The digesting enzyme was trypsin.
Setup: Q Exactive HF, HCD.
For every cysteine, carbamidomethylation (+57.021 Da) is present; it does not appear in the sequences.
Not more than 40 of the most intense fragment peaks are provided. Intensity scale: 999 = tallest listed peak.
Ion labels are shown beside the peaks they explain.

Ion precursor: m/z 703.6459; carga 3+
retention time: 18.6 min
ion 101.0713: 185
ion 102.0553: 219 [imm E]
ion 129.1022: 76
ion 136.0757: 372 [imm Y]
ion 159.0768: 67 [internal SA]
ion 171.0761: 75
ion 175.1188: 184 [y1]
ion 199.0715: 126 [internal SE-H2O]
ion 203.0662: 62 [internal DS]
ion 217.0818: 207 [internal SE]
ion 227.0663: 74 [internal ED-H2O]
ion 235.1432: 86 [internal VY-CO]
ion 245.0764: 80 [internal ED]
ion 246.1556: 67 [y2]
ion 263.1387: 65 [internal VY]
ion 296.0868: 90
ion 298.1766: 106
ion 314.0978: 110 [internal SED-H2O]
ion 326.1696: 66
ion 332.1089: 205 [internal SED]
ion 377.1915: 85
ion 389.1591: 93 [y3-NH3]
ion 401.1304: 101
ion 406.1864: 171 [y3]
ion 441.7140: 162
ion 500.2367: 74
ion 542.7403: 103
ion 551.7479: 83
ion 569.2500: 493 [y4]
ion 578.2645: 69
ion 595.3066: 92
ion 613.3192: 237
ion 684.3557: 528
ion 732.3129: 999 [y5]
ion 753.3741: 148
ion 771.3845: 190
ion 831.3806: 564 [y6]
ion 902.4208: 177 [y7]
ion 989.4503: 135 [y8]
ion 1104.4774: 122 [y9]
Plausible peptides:
  MELNSLTSEDSAVYYCAR	99%
Formula: C88H137N23O33S2; Calculated mass: 2107.9191 Da; Matched intensity: 65%; Cleavages seen: 9 of 17; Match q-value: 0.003; Measured neutral mass: 2107.916 Da; Cleavage: one end was not made by the enzyme; Order not fixed by the main ion series: M1-E9